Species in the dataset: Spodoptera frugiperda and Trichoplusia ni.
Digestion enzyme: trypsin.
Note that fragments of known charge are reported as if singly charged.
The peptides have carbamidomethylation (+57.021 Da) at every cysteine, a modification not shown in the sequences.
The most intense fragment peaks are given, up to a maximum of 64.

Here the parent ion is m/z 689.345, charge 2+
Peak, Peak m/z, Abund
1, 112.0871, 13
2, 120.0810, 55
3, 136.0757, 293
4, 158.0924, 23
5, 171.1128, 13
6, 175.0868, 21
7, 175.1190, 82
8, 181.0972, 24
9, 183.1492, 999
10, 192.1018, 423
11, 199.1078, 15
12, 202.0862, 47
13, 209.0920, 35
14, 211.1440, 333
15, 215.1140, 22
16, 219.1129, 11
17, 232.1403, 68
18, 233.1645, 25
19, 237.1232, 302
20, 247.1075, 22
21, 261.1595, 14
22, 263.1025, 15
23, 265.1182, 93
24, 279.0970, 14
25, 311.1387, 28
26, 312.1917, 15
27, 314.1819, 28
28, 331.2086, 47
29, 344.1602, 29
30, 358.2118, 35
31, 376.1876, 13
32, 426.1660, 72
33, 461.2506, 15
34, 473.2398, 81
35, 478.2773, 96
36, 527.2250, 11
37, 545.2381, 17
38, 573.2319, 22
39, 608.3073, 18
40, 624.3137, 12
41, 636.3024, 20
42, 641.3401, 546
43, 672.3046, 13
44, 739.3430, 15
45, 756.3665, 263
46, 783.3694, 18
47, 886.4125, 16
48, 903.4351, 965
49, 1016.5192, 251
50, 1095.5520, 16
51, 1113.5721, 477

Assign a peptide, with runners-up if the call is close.
#1 YTPIFDYFVGR - 99%

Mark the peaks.
  183.1492 PI-CO internal
  903.4351 y(7)
  641.3401 y(5)
  1113.5721 y(9)
  211.1440 PI internal
  237.1232 a(2)
  136.0757 Y immonium
  756.3665 y(6)
  1016.5192 y(8)
  478.2773 y(4)
  265.1182 b(2)
  175.1190 y(1)
  473.2398 PIFD internal
  426.1660 FDY internal
  232.1403 y(2)
  120.0810 F immonium
  331.2086 y(3)
  358.2118 PIF internal
  344.1602 b(3)-H2O
  314.1819 y(3)-NH3
  311.1387 YF internal
  233.1645 IF-CO internal
  181.0972 TP-H2O internal
  158.0924 y(1)-NH3
  247.1075 b(2)-H2O
  215.1140 y(2)-NH3
  573.2319 FDYF internal
  636.3024 PIFDY internal
  783.3694 PIFDYF internal
  1095.5520 y(9)-H2O
  886.4125 y(7)-NH3
  199.1078 TP internal
  739.3430 y(6)-NH3
  312.1917 TPI internal
  461.2506 y(4)-NH3
  263.1025 FD internal
  279.0970 DY internal
  261.1595 IF internal
  171.1128 TP-CO internal
  112.0871 R-NH3 immonium
  376.1876 IFD internal
  624.3137 y(5)-NH3

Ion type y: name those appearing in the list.
y1, y2, y3, y4, y5, y6, y7, y8 and y9.

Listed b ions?
b2.

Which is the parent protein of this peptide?
Isoleucine--tRNA ligase, cytoplasmic (LOC118274277, A0A2H1W1Y2, Spodoptera frugiperda), residues 290 to 300.

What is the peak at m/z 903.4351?
Ion y(7) is the peak at m/z 903.4351: the last 7 residues (FDYFVGR), charge 1+.